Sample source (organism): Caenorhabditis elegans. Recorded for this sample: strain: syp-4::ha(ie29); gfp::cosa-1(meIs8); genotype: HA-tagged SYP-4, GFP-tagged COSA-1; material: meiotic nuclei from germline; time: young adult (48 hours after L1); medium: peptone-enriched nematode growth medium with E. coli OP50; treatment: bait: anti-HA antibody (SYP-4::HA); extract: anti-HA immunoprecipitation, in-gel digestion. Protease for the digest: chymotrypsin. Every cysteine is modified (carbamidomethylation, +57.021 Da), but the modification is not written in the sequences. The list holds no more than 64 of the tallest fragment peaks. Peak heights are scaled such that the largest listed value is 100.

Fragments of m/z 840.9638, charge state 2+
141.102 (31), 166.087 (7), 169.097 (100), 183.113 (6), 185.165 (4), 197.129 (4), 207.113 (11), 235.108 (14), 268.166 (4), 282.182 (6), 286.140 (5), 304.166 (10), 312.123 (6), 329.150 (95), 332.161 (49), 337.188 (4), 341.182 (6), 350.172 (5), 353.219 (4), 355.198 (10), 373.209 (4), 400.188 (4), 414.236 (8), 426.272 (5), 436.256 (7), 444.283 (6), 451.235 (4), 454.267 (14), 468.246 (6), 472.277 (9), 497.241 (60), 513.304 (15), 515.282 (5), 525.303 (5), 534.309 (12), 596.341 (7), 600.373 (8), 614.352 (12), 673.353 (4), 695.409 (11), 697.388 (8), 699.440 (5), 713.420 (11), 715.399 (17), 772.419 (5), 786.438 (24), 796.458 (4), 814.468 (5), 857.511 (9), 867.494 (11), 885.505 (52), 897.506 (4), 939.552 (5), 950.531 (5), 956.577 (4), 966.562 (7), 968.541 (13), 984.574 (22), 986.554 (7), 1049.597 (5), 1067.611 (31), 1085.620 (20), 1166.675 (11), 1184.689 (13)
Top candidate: LGTTVKDAVVTVPAYF
Reliability: 0.99
Competing matches: -
Precursor mass error: -0.2 ppm
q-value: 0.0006
From protein: Heat shock protein hsp-1 (hsp-1, P09446)
Peak labels:
y1 166.087
y2 329.150
y3 400.188
y4 497.241
b4 373.209
b5 472.277
b6 600.373
b7 715.399
b8 786.438
b9 885.505
b10 984.574
b11 1085.620
b12 1184.689
b4-18 355.198
b5-18 454.267
b7-18 697.388
b9-18 867.494
b10-18 966.562
b11-18 1067.611
b11-18(2+) 534.309
b12-18 1166.675
a5 444.283
a9 857.511
a10 956.577
internal-PA-28 141.102
internal-PA 169.097
internal-VP 197.129
internal-AY-28 207.113
internal-AY 235.108
internal-VPA 268.166
internal-DAV 286.140
internal-PAY 332.161
internal-VKDA 414.236